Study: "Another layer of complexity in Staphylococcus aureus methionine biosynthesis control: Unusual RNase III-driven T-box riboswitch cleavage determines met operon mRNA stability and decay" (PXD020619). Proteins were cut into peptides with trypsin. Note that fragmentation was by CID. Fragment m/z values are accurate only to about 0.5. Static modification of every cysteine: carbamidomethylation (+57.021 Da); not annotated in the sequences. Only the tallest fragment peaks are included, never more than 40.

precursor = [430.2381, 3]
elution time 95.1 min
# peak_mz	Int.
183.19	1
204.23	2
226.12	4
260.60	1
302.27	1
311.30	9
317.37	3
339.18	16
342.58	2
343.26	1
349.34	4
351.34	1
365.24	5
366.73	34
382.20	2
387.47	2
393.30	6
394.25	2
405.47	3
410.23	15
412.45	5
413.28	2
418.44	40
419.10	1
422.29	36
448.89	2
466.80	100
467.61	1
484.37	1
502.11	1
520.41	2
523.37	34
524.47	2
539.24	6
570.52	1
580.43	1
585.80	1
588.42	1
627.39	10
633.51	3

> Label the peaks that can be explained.
y3	405.47
y5	633.51
y5^2+	317.37
y6^2+	366.73
y8^2+	466.80
y9^2+	523.37
b2-18	226.12
b3-18	339.18
b4-18	410.23

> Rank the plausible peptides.
* ENLAEVLDK[+8.0142]HL	0.99

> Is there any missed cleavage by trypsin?
The peptide contains none.

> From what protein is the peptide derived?
Thioredoxin (trxA, P0A0K6), residues 94 to 104 (shared; other genes: 1).

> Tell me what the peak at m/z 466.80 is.
For m/z 466.80, the assignment is y8^2+: the last 8 residues (AEVLDKHL), charge 2+.